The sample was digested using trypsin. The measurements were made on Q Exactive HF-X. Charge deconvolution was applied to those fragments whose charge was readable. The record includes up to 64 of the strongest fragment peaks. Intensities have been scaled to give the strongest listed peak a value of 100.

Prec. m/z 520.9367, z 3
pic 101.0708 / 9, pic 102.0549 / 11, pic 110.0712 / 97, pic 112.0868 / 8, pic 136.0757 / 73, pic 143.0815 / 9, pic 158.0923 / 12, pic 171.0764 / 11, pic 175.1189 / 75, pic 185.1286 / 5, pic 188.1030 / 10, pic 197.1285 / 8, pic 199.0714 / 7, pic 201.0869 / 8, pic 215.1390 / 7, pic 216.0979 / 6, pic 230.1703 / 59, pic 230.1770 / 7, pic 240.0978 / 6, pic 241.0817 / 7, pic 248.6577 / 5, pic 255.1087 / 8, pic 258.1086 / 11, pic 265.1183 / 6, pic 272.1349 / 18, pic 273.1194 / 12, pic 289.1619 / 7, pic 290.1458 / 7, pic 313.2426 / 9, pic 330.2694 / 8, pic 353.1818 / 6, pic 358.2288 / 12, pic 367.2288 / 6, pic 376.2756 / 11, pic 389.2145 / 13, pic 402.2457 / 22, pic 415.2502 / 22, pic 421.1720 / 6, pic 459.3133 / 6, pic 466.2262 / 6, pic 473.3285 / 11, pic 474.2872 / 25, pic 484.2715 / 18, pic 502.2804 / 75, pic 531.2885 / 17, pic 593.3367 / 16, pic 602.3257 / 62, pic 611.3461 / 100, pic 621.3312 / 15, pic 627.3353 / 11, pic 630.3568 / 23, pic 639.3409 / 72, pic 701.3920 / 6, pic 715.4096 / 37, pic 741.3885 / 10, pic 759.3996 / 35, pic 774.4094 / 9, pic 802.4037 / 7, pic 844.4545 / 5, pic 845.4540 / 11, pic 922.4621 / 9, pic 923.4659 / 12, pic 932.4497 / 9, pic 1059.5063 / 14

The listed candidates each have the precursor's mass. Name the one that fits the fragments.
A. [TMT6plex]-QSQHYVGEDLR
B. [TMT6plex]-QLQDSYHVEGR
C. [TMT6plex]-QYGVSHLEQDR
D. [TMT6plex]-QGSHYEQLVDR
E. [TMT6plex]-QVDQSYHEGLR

Choice D ([TMT6plex]-QGSHYEQLVDR).

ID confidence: 0.99
Ion assignments: y1 at 175.12; y2 at 290.15; y3 at 389.21; y5 at 630.36; y6 at 759.40; y7 at 922.46; b1 at 358.23; b2 at 415.25; b3 at 502.28; b4 at 639.34; b5 at 802.40; b6²⁺ at 466.23; b7 at 1059.51; y1-NH3 at 158.09; y2-H2O at 272.13; y2-NH3 at 273.12; y6-H2O at 741.39; b3-H2O at 484.27; b4-H2O at 621.33; a3 at 474.29; a4 at 611.35; a5 at 774.41; internal EQ-H2O at 240.10; internal EQ at 258.11; internal YEQ at 421.17; Q immonium at 101.07; E immonium at 102.05; H immonium at 110.07; R-NH3 immonium at 112.09; Y immonium at 136.08; cleaved tag at 230.17